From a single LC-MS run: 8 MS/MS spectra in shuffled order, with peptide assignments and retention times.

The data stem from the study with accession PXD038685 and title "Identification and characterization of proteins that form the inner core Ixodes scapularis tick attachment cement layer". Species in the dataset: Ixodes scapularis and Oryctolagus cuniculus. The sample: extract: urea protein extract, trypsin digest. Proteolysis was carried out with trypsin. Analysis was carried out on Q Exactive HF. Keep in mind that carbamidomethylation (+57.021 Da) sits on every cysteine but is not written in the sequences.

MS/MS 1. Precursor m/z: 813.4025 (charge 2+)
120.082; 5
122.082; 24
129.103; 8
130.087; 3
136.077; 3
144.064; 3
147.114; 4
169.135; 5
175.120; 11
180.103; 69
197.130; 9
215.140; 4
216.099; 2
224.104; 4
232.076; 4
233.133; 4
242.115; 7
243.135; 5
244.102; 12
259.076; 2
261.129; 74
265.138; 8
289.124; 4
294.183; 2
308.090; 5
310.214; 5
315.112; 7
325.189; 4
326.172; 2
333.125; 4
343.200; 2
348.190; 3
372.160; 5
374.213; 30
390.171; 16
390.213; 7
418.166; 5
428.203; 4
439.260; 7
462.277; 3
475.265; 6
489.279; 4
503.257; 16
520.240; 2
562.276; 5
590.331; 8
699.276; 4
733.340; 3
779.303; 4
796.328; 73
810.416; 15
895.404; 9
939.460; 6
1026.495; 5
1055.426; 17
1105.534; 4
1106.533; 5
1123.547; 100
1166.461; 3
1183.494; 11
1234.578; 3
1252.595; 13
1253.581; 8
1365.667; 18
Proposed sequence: IM(+15.99)LEPSEGYTVTNR (confidence 99%)
Fragment ions:
120.082; 5 unknown
122.082; 24 unknown
129.103; 8 unknown
130.087; 3 unknown
136.077; 3 imm Y
144.064; 3 unknown
147.114; 4 unknown
169.135; 5 unknown
175.120; 11 y1
180.103; 69 unknown
197.130; 9 b2-CH4SO
215.140; 4 int(LE-CO)
216.099; 2 int(TN)
224.104; 4 unknown
232.076; 4 unknown
233.133; 4 a2
242.115; 7 unknown
243.135; 5 int(LE)
244.102; 12 unknown
259.076; 2 unknown
261.129; 74 b2
265.138; 8 unknown
289.124; 4 unknown
294.183; 2 unknown
308.090; 5 unknown
310.214; 5 b3-CH4SO
315.112; 7 unknown
325.189; 4 unknown
326.172; 2 unknown
333.125; 4 unknown
343.200; 2 unknown
348.190; 3 unknown
372.160; 5 int(M(+15.99)LE-H2O)
374.213; 30 b3
390.171; 16 int(M(+15.99)LE)
390.213; 7 y3
418.166; 5 unknown
428.203; 4 unknown
439.260; 7 b4-CH4SO
462.277; 3 unknown
475.265; 6 a4
489.279; 4 y4
503.257; 16 b4
520.240; 2 unknown
562.276; 5 y10++
590.331; 8 y5
699.276; 4 unknown
733.340; 3 unknown
779.303; 4 unknown
796.328; 73 unknown
810.416; 15 y7
895.404; 9 unknown
939.460; 6 y8
1026.495; 5 y9
1055.426; 17 unknown
1105.534; 4 y10-H2O
1106.533; 5 y10-H2O M+1
1123.547; 100 y10
1166.461; 3 unknown
1183.494; 11 unknown
1234.578; 3 y11-H2O
1252.595; 13 y11
1253.581; 8 unknown
1365.667; 18 y12
Retention time: 72.4 min

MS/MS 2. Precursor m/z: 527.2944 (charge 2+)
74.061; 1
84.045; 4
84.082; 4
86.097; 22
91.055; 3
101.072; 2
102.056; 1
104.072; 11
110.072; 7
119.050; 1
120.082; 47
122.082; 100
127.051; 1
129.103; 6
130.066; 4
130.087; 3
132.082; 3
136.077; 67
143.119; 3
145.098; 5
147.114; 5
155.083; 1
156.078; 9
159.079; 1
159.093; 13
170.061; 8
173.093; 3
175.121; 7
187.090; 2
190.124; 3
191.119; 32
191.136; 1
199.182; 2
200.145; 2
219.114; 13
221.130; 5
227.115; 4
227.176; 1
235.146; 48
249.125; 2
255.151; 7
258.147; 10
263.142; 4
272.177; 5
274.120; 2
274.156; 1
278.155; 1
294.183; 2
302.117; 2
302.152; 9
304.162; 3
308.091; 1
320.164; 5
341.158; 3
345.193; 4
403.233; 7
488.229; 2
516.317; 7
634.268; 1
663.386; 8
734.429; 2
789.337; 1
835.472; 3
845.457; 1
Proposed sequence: AFTAFIVER (confidence 99%)
Fragment ions:
74.061; 1 imm T
84.045; 4 imm E-H2O
84.082; 4 unknown
86.097; 22 imm L/I
91.055; 3 unknown
101.072; 2 unknown
102.056; 1 imm E
104.072; 11 unknown
110.072; 7 unknown
119.050; 1 unknown
120.082; 47 imm F
122.082; 100 unknown
127.051; 1 unknown
129.103; 6 unknown
130.066; 4 unknown
130.087; 3 unknown
132.082; 3 unknown
136.077; 67 unknown
143.119; 3 unknown
145.098; 5 unknown
147.114; 5 unknown
155.083; 1 unknown
156.078; 9 unknown
159.079; 1 unknown
159.093; 13 unknown
170.061; 8 unknown
173.093; 3 unknown
175.121; 7 y1
187.090; 2 unknown
190.124; 3 unknown
191.119; 32 a2
191.136; 1 unknown
199.182; 2 unknown
200.145; 2 unknown
219.114; 13 b2
221.130; 5 unknown
227.115; 4 unknown
227.176; 1 unknown
235.146; 48 unknown
249.125; 2 unknown
255.151; 7 unknown
258.147; 10 unknown
263.142; 4 unknown
272.177; 5 unknown
274.120; 2 unknown
274.156; 1 unknown
278.155; 1 unknown
294.183; 2 unknown
302.117; 2 unknown
302.152; 9 b3-H2O
304.162; 3 y2
308.091; 1 unknown
320.164; 5 b3
341.158; 3 unknown
345.193; 4 unknown
403.233; 7 y3
488.229; 2 unknown
516.317; 7 y4
634.268; 1 unknown
663.386; 8 y5
734.429; 2 y6
789.337; 1 unknown
835.472; 3 y7
845.457; 1 unknown
Retention time: 91.0 min

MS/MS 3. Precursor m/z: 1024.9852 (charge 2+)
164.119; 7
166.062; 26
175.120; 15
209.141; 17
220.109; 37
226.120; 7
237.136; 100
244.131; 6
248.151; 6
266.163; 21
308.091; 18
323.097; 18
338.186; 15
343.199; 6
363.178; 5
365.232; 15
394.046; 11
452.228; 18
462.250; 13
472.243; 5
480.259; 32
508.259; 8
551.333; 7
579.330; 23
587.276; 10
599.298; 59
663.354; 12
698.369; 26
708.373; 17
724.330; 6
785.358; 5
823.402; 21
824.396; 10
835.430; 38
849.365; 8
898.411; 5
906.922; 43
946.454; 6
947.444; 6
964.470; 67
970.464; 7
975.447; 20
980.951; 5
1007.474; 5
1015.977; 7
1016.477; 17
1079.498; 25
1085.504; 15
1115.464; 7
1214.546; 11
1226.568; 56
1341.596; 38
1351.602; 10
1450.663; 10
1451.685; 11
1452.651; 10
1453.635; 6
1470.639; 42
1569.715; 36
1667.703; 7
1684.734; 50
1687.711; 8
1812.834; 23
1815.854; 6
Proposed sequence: VHKDVEDFDEHVFNYR (confidence 99%)
Fragment ions:
164.119; 7 unknown
166.062; 26 unknown
175.120; 15 y1
209.141; 17 a2
220.109; 37 unknown
226.120; 7 unknown
237.136; 100 b2
244.131; 6 int(KD)
248.151; 6 unknown
266.163; 21 int(HK)
308.091; 18 unknown
323.097; 18 unknown
338.186; 15 y2
343.199; 6 int(KDV)
363.178; 5 unknown
365.232; 15 b3
394.046; 11 unknown
452.228; 18 y3
462.250; 13 b4-H2O
472.243; 5 int(KDVE)
480.259; 32 b4
508.259; 8 unknown
551.333; 7 a5
579.330; 23 b5
587.276; 10 unknown
599.298; 59 y4
663.354; 12 unknown
698.369; 26 y5
708.373; 17 b6
724.330; 6 unknown
785.358; 5 y12++
823.402; 21 b7
824.396; 10 unknown
835.430; 38 y6
849.365; 8 unknown
898.411; 5 y14-NH3++
906.922; 43 y14++
946.454; 6 y7-H2O
947.444; 6 y7-NH3
964.470; 67 y7
970.464; 7 b8
975.447; 20 y15++
980.951; 5 unknown
1007.474; 5 unknown
1015.977; 7 precursor-H2O++
1016.477; 17 precursor-NH3++
1079.498; 25 y8
1085.504; 15 b9
1115.464; 7 unknown
1214.546; 11 b10
1226.568; 56 y9
1341.596; 38 y10
1351.602; 10 b11
1450.663; 10 b12
1451.685; 11 unknown
1452.651; 10 unknown
1453.635; 6 unknown
1470.639; 42 y11
1569.715; 36 y12
1667.703; 7 y13-NH3
1684.734; 50 y13
1687.711; 8 unknown
1812.834; 23 y14
1815.854; 6 unknown
Retention time: 72.2 min

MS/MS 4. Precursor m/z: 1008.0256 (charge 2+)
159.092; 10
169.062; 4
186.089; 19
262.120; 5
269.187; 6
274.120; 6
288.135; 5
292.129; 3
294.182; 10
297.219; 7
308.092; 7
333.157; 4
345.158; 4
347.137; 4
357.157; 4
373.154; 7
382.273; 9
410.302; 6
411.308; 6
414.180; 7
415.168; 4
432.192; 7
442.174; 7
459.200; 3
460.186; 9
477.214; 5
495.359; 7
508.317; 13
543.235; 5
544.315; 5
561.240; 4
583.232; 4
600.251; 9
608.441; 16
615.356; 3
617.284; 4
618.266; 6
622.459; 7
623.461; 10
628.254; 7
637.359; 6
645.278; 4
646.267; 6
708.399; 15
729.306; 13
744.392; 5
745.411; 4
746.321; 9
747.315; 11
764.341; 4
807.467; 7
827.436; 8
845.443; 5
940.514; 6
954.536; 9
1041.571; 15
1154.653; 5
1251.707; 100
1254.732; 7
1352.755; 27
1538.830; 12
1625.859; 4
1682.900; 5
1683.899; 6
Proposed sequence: ANFGSWTPLSFVAETLFK (confidence 99%)
Fragment ions:
159.092; 10 imm W
169.062; 4 b2-NH3
186.089; 19 b2
262.120; 5 int(NF)
269.187; 6 unknown
274.120; 6 int(SW)
288.135; 5 int(WT)
292.129; 3 int(FGS)
294.182; 10 y2
297.219; 7 unknown
308.092; 7 unknown
333.157; 4 b3
345.158; 4 unknown
347.137; 4 unknown
357.157; 4 unknown
373.154; 7 b4-NH3
382.273; 9 unknown
410.302; 6 unknown
411.308; 6 unknown
414.180; 7 unknown
415.168; 4 unknown
432.192; 7 int(GSWT)
442.174; 7 unknown
459.200; 3 b5-H2O
460.186; 9 b5-NH3
477.214; 5 b5
495.359; 7 unknown
508.317; 13 y4
543.235; 5 unknown
544.315; 5 int(PLSFV)
561.240; 4 unknown
583.232; 4 unknown
600.251; 9 unknown
608.441; 16 unknown
615.356; 3 int(PLSFVA)
617.284; 4 unknown
618.266; 6 unknown
622.459; 7 unknown
623.461; 10 unknown
628.254; 7 unknown
637.359; 6 y5
645.278; 4 b6-H2O
646.267; 6 b6-NH3
708.399; 15 y6
729.306; 13 unknown
744.392; 5 unknown
745.411; 4 unknown
746.321; 9 unknown
747.315; 11 b7-NH3
764.341; 4 b7
807.467; 7 y7
827.436; 8 unknown
845.443; 5 unknown
940.514; 6 unknown
954.536; 9 y8
1041.571; 15 y9
1154.653; 5 y10
1251.707; 100 y11
1254.732; 7 unknown
1352.755; 27 y12
1538.830; 12 y13
1625.859; 4 y14
1682.900; 5 y15
1683.899; 6 y15 M+1
Retention time: 145.2 min

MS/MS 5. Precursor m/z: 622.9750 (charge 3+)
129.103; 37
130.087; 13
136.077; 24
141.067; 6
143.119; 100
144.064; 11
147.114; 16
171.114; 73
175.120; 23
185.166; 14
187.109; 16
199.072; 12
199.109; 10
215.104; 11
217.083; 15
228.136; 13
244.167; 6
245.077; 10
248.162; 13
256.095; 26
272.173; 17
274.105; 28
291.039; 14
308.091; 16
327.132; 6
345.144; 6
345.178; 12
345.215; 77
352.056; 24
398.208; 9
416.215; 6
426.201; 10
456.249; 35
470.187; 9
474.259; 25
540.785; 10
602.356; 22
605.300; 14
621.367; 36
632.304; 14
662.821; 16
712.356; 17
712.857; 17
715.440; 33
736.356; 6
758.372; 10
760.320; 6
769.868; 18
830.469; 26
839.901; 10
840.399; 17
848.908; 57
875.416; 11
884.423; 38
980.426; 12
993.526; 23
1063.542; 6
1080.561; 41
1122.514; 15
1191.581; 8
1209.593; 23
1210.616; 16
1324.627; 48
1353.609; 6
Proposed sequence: VAGTDVDESYDLKEPTK (confidence 99%)
Fragment ions:
129.103; 37 y1-H2O
130.087; 13 y1-NH3
136.077; 24 imm Y
141.067; 6 unknown
143.119; 100 a2
144.064; 11 unknown
147.114; 16 y1
171.114; 73 b2
175.120; 23 unknown
185.166; 14 unknown
187.109; 16 int(DV-CO)
199.072; 12 int(TD-H2O)
199.109; 10 int(PT)
215.104; 11 int(DV)
217.083; 15 int(TD)
228.136; 13 b3
244.167; 6 unknown
245.077; 10 int(DE)
248.162; 13 y2
256.095; 26 int(GTD-H2O)
272.173; 17 unknown
274.105; 28 int(GTD)
291.039; 14 unknown
308.091; 16 unknown
327.132; 6 unknown
345.144; 6 int(AGTD)
345.178; 12 unknown
345.215; 77 y3
352.056; 24 unknown
398.208; 9 unknown
416.215; 6 unknown
426.201; 10 b5-H2O
456.249; 35 y4-H2O
470.187; 9 unknown
474.259; 25 y4
540.785; 10 y9++
602.356; 22 y5
605.300; 14 unknown
621.367; 36 unknown
632.304; 14 unknown
662.821; 16 y11++
712.356; 17 y12++
712.857; 17 y12++ M+1
715.440; 33 y6
736.356; 6 unknown
758.372; 10 unknown
760.320; 6 unknown
769.868; 18 y13++
830.469; 26 y7
839.901; 10 y15-H2O++
840.399; 17 y15-H2O++ M+1
848.908; 57 y15++
875.416; 11 y16-H2O++
884.423; 38 y16++
980.426; 12 unknown
993.526; 23 y8
1063.542; 6 y9-NH3
1080.561; 41 y9
1122.514; 15 unknown
1191.581; 8 unknown
1209.593; 23 unknown
1210.616; 16 unknown
1324.627; 48 y11
1353.609; 6 unknown
Retention time: 58.6 min

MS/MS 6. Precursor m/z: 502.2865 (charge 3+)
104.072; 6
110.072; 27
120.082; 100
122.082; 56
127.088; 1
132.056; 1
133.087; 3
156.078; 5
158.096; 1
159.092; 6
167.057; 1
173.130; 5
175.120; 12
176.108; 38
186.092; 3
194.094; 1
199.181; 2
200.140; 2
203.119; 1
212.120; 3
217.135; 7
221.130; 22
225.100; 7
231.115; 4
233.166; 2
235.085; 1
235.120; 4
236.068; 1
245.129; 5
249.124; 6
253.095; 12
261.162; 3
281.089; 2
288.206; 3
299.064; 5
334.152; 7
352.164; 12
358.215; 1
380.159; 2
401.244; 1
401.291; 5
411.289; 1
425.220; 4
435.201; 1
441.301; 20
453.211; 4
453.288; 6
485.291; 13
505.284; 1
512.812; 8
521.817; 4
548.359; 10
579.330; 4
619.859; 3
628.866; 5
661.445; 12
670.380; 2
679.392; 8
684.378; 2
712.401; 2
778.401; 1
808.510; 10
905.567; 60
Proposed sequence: FTVDHPFLFLIR (confidence 99%)
Fragment ions:
104.072; 6 unknown
110.072; 27 imm H
120.082; 100 imm F
122.082; 56 unknown
127.088; 1 unknown
132.056; 1 unknown
133.087; 3 unknown
156.078; 5 unknown
158.096; 1 y1-NH3
159.092; 6 unknown
167.057; 1 unknown
173.130; 5 unknown
175.120; 12 y1
176.108; 38 unknown
186.092; 3 unknown
194.094; 1 unknown
199.181; 2 unknown
200.140; 2 unknown
203.119; 1 unknown
212.120; 3 unknown
217.135; 7 int(PF-CO)
221.130; 22 a2
225.100; 7 int(DH-CO)
231.115; 4 b2-H2O
233.166; 2 int(FL-CO)
235.085; 1 unknown
235.120; 4 int(HP)
236.068; 1 unknown
245.129; 5 int(PF)
249.124; 6 b2
253.095; 12 int(DH)
261.162; 3 int(FL)
281.089; 2 unknown
288.206; 3 y2
299.064; 5 unknown
334.152; 7 unknown
352.164; 12 int(VDH)
358.215; 1 int(PFL)
380.159; 2 unknown
401.244; 1 unknown
401.291; 5 y3
411.289; 1 unknown
425.220; 4 unknown
435.201; 1 unknown
441.301; 20 unknown
453.211; 4 int(TVDH)
453.288; 6 y7++
485.291; 13 unknown
505.284; 1 int(PFLF)
512.812; 8 unknown
521.817; 4 y8++
548.359; 10 y4
579.330; 4 y9++
619.859; 3 y10-H2O++
628.866; 5 y10++
661.445; 12 y5
670.380; 2 y11-H2O++
679.392; 8 y11++
684.378; 2 unknown
712.401; 2 unknown
778.401; 1 unknown
808.510; 10 y6
905.567; 60 y7
Retention time: 117.6 min

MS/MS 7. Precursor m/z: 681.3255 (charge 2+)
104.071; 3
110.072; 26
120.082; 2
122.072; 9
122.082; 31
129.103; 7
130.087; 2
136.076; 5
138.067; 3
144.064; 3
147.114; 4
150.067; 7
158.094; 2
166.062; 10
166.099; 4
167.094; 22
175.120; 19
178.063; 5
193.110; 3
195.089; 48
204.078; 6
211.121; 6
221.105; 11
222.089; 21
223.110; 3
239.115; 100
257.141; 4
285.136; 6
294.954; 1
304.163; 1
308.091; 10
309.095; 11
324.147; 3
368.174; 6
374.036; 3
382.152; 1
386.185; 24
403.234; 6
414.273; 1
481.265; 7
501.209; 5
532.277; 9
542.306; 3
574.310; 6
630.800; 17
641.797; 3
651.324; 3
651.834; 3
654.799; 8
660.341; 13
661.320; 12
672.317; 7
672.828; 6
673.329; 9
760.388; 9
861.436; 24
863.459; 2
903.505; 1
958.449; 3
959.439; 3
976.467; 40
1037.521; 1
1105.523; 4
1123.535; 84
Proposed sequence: THFDTVEEVER (confidence 99%)
Fragment ions:
104.071; 3 unknown
110.072; 26 imm H
120.082; 2 imm F
122.072; 9 unknown
122.082; 31 unknown
129.103; 7 unknown
130.087; 2 unknown
136.076; 5 unknown
138.067; 3 unknown
144.064; 3 unknown
147.114; 4 unknown
150.067; 7 unknown
158.094; 2 y1-NH3
166.062; 10 unknown
166.099; 4 unknown
167.094; 22 unknown
175.120; 19 y1
178.063; 5 unknown
193.110; 3 unknown
195.089; 48 unknown
204.078; 6 unknown
211.121; 6 a2
221.105; 11 b2-H2O
222.089; 21 unknown
223.110; 3 unknown
239.115; 100 b2
257.141; 4 int(HF-CO)
285.136; 6 int(HF)
294.954; 1 unknown
304.163; 1 y2
308.091; 10 unknown
309.095; 11 unknown
324.147; 3 unknown
368.174; 6 b3-H2O
374.036; 3 unknown
382.152; 1 unknown
386.185; 24 b3
403.234; 6 y3
414.273; 1 unknown
481.265; 7 unknown
501.209; 5 b4
532.277; 9 y4
542.306; 3 unknown
574.310; 6 unknown
630.800; 17 y10++
641.797; 3 unknown
651.324; 3 unknown
651.834; 3 unknown
654.799; 8 unknown
660.341; 13 unknown
661.320; 12 y5
672.317; 7 precursor-H2O++
672.828; 6 unknown
673.329; 9 unknown
760.388; 9 y6
861.436; 24 y7
863.459; 2 unknown
903.505; 1 unknown
958.449; 3 y8-H2O
959.439; 3 y8-NH3
976.467; 40 y8
1037.521; 1 unknown
1105.523; 4 y9-H2O
1123.535; 84 y9
Retention time: 58.0 min

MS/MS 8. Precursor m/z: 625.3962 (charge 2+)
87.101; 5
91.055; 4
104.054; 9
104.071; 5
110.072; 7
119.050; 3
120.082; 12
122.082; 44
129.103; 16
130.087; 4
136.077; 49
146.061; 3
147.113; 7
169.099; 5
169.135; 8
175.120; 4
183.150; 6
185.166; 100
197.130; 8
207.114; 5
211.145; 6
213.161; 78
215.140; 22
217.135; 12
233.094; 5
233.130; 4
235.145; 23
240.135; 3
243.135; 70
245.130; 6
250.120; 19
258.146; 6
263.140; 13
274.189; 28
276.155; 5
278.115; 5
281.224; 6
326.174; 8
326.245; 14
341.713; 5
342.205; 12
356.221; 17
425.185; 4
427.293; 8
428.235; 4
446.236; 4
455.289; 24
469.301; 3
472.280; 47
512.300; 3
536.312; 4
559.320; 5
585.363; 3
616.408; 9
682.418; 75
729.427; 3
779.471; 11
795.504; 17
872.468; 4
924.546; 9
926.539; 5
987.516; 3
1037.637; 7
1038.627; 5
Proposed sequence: LVIEIPLPVEK (confidence 99%)
Fragment ions:
87.101; 5 unknown
91.055; 4 unknown
104.054; 9 unknown
104.071; 5 unknown
110.072; 7 unknown
119.050; 3 unknown
120.082; 12 unknown
122.082; 44 unknown
129.103; 16 y1-H2O
130.087; 4 y1-NH3
136.077; 49 unknown
146.061; 3 unknown
147.113; 7 y1
169.099; 5 unknown
169.135; 8 int(PV-CO)
175.120; 4 unknown
183.150; 6 int(IP-CO)
185.166; 100 a2
197.130; 8 int(PV)
207.114; 5 unknown
211.145; 6 int(IP)
213.161; 78 b2
215.140; 22 int(IE-CO)
217.135; 12 unknown
233.094; 5 unknown
233.130; 4 unknown
235.145; 23 unknown
240.135; 3 unknown
243.135; 70 int(IE)
245.130; 6 unknown
250.120; 19 unknown
258.146; 6 y2-H2O
263.140; 13 unknown
274.189; 28 unknown
276.155; 5 y2
278.115; 5 unknown
281.224; 6 unknown
326.174; 8 int(PVE)
326.245; 14 b3
341.713; 5 y6++
342.205; 12 int(VIE)
356.221; 17 int(IEI)
425.185; 4 unknown
427.293; 8 a4
428.235; 4 unknown
446.236; 4 unknown
455.289; 24 b4
469.301; 3 unknown
472.280; 47 y4
512.300; 3 unknown
536.312; 4 int(PLPVE)
559.320; 5 unknown
585.363; 3 y5
616.408; 9 unknown
682.418; 75 y6
729.427; 3 unknown
779.471; 11 unknown
795.504; 17 y7
872.468; 4 unknown
924.546; 9 y8
926.539; 5 unknown
987.516; 3 unknown
1037.637; 7 y9
1038.627; 5 unknown
Apparently also in the isolation window: YPVLFHMEEGIIGDVR (3+, m/z 625.66): 175.120 is y1; 274.189 is y2; 446.236 is y4; 559.320 is y5; 729.427 is y7; 987.516 is y9
Retention time: 106.9 min